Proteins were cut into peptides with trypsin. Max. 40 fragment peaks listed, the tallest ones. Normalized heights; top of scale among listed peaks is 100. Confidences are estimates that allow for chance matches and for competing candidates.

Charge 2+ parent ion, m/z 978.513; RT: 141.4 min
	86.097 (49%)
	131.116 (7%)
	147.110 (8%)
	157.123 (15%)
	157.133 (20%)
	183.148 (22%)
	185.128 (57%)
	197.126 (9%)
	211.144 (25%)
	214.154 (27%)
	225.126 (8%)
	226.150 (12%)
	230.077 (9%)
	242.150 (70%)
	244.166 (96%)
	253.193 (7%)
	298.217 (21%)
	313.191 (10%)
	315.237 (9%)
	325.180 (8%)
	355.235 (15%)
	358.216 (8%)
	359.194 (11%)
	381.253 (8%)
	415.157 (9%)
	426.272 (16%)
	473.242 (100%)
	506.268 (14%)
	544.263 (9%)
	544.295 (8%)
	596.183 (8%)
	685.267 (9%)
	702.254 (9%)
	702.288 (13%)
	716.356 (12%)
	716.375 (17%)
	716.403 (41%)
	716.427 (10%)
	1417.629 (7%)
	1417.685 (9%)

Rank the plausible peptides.
* AIIQITDANDNAPIFDPK - 0.99

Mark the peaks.
86.097 is L/I immonium | 147.110 is y1 | 157.133 is a2 | 183.148 is internal PI-CO | 185.128 is b2 | 211.144 is internal PI | 214.154 is internal IQ-CO | 230.077 is internal ND | 242.150 is internal IQ | 244.166 is y2 | 298.217 is b3 | 355.235 is internal IIQ | 358.216 is internal PIF | 359.194 is y3 | 415.157 is internal ANDN | 426.272 is b4 | 473.242 is internal PIFD | 506.268 is y4 | 716.403 is y6 | 1417.685 is y13

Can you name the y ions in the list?
y1, y2, y3, y4, y6 and y13.

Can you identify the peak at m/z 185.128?
The identity of the m/z 185.128 peak is b2: the first 2 residues (AI), charge 1+.

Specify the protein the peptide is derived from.
EP-cadherin (P33148), residues 362 to 379 (other genes whose proteins hold it: 1).